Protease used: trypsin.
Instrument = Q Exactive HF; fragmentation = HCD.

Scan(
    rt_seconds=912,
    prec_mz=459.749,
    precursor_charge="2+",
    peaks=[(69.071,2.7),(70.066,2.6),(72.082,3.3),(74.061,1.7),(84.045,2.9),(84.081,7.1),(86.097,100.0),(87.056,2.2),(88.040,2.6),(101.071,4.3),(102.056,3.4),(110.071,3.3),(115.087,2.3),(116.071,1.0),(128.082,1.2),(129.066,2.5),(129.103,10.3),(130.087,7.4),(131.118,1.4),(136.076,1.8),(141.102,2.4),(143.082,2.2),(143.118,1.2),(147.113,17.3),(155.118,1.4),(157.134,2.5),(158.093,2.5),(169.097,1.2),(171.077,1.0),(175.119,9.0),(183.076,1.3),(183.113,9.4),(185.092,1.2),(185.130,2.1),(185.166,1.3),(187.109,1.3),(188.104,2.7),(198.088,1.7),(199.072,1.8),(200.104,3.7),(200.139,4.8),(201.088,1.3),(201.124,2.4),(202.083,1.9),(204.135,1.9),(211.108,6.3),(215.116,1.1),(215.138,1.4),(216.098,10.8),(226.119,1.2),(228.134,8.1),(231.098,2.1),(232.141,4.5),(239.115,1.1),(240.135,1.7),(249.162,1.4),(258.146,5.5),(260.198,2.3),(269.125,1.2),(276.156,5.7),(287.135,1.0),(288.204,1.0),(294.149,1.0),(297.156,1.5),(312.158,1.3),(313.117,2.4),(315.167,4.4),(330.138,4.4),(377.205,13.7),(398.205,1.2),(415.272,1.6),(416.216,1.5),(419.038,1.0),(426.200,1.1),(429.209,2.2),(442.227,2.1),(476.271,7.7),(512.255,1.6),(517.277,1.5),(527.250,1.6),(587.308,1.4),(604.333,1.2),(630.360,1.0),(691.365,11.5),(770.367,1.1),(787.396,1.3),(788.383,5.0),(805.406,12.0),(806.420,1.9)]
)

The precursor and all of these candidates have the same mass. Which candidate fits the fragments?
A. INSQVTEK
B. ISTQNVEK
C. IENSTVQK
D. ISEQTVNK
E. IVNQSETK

(A)

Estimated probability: 99%
Assigned peaks:
- 72.082: imm V
- 74.061: imm T
- 84.045: imm E-H2O
- 84.081: imm K-NH3
- 86.097: imm L/I
- 87.056: imm N
- 101.071: imm Q
- 102.056: imm E
- 129.103: y(1)-H2O
- 130.087: y(1)-NH3
- 147.113: y(1)
- 183.113: int(VT-H2O)
- 188.104: int(SQ-CO)
- 198.088: int(SQ-H2O)
- 200.139: a(2)
- 201.124: int(VT)
- 202.083: int(NS)
- 211.108: b(2)-NH3
- 216.098: int(SQ)
- 228.134: b(2)
- 231.098: int(TE)
- 258.146: y(2)-H2O
- 276.156: y(2)
- 297.156: b(3)-H2O
- 315.167: b(3)
- 377.205: y(3)
- 416.216: int(SQVT)
- 426.200: b(4)-NH3
- 429.209: int(NSQV)
- 476.271: y(4)
- 587.308: y(5)-NH3
- 604.333: y(5)
- 691.365: y(6)
- 787.396: y(7)-H2O
- 788.383: y(7)-NH3
- 805.406: y(7)